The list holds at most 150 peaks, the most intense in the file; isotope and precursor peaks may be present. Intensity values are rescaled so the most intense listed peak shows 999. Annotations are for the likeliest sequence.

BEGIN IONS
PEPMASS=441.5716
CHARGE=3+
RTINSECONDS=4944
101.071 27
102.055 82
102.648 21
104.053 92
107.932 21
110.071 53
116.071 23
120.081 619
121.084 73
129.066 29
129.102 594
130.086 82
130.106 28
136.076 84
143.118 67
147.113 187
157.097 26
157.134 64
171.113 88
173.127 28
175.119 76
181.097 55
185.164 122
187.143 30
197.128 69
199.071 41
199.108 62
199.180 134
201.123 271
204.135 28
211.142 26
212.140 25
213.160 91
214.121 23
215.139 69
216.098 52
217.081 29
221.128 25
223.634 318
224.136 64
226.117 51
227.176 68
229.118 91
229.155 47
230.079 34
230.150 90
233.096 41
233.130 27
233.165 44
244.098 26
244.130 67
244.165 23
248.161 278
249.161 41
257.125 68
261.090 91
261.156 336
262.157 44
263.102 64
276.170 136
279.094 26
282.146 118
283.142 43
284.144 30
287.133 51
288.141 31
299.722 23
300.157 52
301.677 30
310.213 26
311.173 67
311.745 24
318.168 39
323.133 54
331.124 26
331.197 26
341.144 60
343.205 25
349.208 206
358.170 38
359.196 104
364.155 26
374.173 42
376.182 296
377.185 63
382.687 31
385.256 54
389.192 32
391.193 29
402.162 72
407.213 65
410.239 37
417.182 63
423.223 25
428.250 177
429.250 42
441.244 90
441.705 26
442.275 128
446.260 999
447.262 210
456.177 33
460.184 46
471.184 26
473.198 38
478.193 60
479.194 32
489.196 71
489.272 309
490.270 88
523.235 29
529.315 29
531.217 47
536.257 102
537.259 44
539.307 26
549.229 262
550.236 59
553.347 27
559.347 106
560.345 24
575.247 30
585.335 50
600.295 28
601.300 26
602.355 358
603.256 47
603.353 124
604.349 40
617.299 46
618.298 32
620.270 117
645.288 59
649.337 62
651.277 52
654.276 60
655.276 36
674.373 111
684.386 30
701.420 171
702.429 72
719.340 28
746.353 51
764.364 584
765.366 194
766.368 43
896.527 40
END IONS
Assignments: 147.113 = y1 +K | 248.161 = y2 +T | 349.208 = y3 +T | 446.260 = y4 +P | 223.634 = y4^2 | 559.347 = y5 +I | 674.373 = y6 +D | 276.170 = b2 +FK | 407.213 = b3 +M | 536.257 = b4 +E | 649.337 = b5 +L | 764.364 = b6 +D | 382.687 = b6^2 | 129.102 = y1-H2O | 130.086 = y1-NH3 | 230.150 = y2-H2O | 116.071 = y2-NH3^2 | 331.197 = y3-H2O | 428.250 = y4-H2O | 746.353 = b6-H2O | 374.173 = b6-NH3^2 | 282.146 = int. PTT-H2O | 300.157 = int. PTT | 102.055 = immonium E | 104.053 = immonium M | 120.081 = immonium F | 121.084 = immonium F isotope | 130.106 = y1-H2O isotope | 224.136 = y4^2 isotope | 249.161 = y2 isotope | 429.250 = y4-H2O isotope | 447.262 = y4 isotope | 537.259 = b4 isotope | 765.366 = b6 isotope | 766.368 = b6 2nd isotope
Likeliest peptide: FKMELDIPTTK - 99%
Mods: none; Chemical formula: C60H99N13O18S; Calculated mass: 1321.6952 Da; Explained intensity: 46%; Backbone bonds with an ion: 9 of 10; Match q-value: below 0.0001; Neutral mass: 1321.693 Da; Order taken from the database: F1-K2

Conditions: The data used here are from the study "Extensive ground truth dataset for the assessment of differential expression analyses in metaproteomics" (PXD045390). The digest was prepared with trypsin. Instrument: Orbitrap Exploris 480, HCD.